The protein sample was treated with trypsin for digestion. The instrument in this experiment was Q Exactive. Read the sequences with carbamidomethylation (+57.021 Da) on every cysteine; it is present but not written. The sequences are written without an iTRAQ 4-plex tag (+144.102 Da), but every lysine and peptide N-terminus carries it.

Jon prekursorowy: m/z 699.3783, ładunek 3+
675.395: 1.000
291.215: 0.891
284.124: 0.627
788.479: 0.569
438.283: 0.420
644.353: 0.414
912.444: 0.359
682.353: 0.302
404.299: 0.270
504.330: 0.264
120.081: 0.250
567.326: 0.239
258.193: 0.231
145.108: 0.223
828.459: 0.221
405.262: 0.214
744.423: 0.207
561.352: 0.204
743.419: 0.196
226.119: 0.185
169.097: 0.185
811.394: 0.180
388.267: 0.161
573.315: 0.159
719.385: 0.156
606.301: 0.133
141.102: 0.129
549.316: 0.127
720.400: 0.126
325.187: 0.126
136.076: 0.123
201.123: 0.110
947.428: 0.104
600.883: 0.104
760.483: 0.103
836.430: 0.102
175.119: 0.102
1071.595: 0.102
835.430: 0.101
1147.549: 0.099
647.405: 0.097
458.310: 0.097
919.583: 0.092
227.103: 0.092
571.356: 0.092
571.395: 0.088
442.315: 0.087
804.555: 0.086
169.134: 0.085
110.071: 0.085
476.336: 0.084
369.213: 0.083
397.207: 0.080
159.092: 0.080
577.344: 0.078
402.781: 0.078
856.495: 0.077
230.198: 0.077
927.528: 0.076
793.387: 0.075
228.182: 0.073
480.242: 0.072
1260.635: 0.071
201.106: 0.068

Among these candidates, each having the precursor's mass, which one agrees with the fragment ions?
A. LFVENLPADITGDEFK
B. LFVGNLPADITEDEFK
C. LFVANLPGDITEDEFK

B, sequence LFVGNLPADITEDEFK. Matches (b and y ions) = 7 for A, 14 for B and 10 for C.

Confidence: almost certain, 99%
Peak annotations: {"imm F": 120.081, "internal PA-CO": 141.102, "whole tag": 145.108, "internal PA": 169.097, "a1": 230.198, "b1": 258.193, "internal PAD": 284.124, "y1": 291.215, "internal NLP": 325.187, "internal LPAD": 397.207, "b2": 405.262, "y2": 438.283, "a3": 476.336, "b3": 504.330, "y3-H2O": 549.316, "b4": 561.352, "y3": 567.326, "y9^2+": 606.301, "b5": 675.395, "y4": 682.353, "a6": 760.483, "b6": 788.479, "y5-H2O": 793.387, "y5": 811.394, "y6": 912.444, "b9": 1071.595}